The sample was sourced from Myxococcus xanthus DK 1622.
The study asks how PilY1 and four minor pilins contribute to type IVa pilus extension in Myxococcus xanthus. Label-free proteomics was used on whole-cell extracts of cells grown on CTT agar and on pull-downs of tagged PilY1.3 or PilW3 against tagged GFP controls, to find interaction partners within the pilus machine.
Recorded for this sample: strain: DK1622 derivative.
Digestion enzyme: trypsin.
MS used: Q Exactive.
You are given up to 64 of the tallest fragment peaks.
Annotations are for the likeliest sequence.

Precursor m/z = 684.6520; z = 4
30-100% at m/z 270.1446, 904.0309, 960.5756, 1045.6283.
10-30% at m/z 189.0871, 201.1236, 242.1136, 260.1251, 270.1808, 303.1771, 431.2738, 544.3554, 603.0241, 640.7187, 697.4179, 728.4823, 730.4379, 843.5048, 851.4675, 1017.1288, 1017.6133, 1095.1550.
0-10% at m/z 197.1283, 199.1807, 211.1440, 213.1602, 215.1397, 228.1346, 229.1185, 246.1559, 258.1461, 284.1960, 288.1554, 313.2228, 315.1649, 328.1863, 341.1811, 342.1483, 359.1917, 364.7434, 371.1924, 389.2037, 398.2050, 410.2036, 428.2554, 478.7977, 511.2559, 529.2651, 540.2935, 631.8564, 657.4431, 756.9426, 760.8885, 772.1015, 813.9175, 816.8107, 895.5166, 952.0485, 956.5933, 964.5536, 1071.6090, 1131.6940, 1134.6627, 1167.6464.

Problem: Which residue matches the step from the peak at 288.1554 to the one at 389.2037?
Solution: The observed gap, 101.0483, agrees with the residue mass of threonine (T), 101.0477.

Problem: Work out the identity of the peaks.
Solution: b2 189.0871, VT internal 201.1236, LP internal 211.1440, AVG internal 228.1346, LD internal 229.1185, TSA-18 internal 242.1136, y2 246.1559, SAV internal 258.1461, TSA internal 260.1251, b3-18 270.1446, VGL internal 270.1808, GLL internal 284.1960, b3 288.1554, y3 303.1771, SAVG internal 315.1649, VTSA internal 359.1917, y7^2 364.7434, b4-18 371.1924, b4 389.2037, y4 431.2738, y9^2 478.7977, b6-18 529.2651, y5 544.3554, y17^3 603.0241, y18^3 640.7187, y6 657.4431, y20^3 697.4179, y7 728.4823, y21^3 730.4379, y24^3 816.8107, y8 843.5048, y17-17^2 895.5166, y17^2 904.0309, y18-17^2 952.0485, y9 956.5933, y18^2 960.5756, y19^2 1017.1288, y20^2 1045.6283, y10 1071.6090, y21^2 1095.1550

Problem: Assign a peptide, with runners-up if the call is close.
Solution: TSVTSAVGLLPARLQGLDIDALLKGAR - almost certain

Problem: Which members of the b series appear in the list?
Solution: b2, b3 and b4.

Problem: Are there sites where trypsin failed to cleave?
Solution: 2 found, after R13 and K24.

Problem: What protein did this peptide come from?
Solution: Glucose-6-phosphate isomerase (pgi, Q1CX51), residues 239 to 265.

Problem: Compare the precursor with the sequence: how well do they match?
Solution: theoretical_mz=684.6499; error=+3.1 ppm.